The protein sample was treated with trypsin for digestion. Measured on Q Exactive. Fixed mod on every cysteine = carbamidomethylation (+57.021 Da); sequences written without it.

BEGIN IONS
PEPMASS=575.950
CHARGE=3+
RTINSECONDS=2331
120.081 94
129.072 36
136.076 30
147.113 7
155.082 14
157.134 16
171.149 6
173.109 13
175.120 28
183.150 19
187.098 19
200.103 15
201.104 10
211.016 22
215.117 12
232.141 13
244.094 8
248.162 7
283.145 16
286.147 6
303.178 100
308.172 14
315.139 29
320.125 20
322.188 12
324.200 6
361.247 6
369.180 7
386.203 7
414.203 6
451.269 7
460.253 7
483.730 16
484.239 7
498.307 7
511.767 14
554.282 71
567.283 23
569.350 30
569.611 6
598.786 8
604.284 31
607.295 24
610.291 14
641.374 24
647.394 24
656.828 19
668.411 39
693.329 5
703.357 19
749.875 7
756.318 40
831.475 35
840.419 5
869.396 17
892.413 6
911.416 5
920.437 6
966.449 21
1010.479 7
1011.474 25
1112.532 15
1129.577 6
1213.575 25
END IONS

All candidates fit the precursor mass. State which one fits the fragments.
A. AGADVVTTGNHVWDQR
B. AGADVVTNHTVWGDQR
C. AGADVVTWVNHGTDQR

Answer: A (AGADVVTTGNHVWDQR). b and y ions that find a matching peak: 12 for A, 10 for B and 9 for C.

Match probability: 99%
Annotation: 175.120 -> y1, 200.103 -> b3, 244.094 -> internal-GAD, 286.147 -> y2-NH3, 303.178 -> y2, 386.203 -> a5, 414.203 -> b5, 598.786 -> y10-NH3++, 604.284 -> y4, 607.295 -> y10++, 656.828 -> y11++, 703.357 -> y5, 840.419 -> y6, 869.396 -> b10-NH3, 1011.474 -> y8, 1112.532 -> y9, 1213.575 -> y10